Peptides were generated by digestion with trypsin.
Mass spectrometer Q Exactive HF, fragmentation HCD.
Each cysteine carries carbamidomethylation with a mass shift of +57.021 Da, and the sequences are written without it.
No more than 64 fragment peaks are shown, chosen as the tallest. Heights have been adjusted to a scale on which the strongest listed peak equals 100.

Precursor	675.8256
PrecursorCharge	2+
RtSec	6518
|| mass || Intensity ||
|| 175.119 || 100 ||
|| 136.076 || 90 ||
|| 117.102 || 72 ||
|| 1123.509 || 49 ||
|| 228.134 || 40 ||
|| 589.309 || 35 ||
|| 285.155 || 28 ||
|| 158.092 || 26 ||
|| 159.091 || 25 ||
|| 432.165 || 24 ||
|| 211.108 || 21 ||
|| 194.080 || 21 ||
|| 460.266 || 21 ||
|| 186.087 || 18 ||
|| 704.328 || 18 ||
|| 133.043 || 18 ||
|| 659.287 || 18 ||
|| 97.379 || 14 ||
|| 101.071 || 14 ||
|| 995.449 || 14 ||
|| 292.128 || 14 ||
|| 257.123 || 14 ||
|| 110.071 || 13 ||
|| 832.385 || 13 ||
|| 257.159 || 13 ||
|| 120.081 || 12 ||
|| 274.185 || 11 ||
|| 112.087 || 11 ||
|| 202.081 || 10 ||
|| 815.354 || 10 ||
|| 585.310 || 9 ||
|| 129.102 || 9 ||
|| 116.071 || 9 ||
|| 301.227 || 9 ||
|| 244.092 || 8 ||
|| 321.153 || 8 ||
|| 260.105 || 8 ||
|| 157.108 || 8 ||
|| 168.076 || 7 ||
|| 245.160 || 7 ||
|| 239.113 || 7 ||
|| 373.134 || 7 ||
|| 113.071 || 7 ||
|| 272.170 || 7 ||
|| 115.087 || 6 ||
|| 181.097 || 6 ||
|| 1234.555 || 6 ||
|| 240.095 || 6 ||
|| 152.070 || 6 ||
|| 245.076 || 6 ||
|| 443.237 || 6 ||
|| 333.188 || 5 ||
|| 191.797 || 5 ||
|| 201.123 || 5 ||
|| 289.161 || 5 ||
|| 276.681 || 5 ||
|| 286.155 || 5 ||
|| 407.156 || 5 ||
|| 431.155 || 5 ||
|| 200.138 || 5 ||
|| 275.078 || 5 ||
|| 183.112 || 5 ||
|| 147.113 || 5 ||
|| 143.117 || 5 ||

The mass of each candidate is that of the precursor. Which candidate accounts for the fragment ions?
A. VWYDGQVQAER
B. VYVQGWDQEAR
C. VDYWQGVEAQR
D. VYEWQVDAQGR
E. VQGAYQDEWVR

Final answer: E, VQGAYQDEWVR. Matched ions (b and y): 2 for A, 1 for B, 1 for C, 1 for D and 10 for E.

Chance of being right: 99%
Peak annotations: 175.119 y1 | 274.185 y2 | 460.266 y3 | 589.309 y4 | 704.328 y5 | 832.385 y6 | 995.449 y7 | 1123.509 y9 | 228.134 b2 | 285.155 b3 | 157.108 y1-H2O | 158.092 y1-NH3 | 443.237 y3-NH3 | 815.354 y6-NH3 | 1234.555 y10-NH3 | 211.108 b2-NH3 | 200.138 a2 | 257.159 a3 | 186.087 int. QG | 244.092 int. QD | 245.076 int. DE | 257.123 int. QGA | 286.155 int. WV | 292.128 int. YQ | 373.134 int. QDE | 407.156 int. YQD | 431.155 int. DEW | 101.071 Q immonium | 112.087 R-NH3 immonium | 136.076 Y immonium | 159.091 W immonium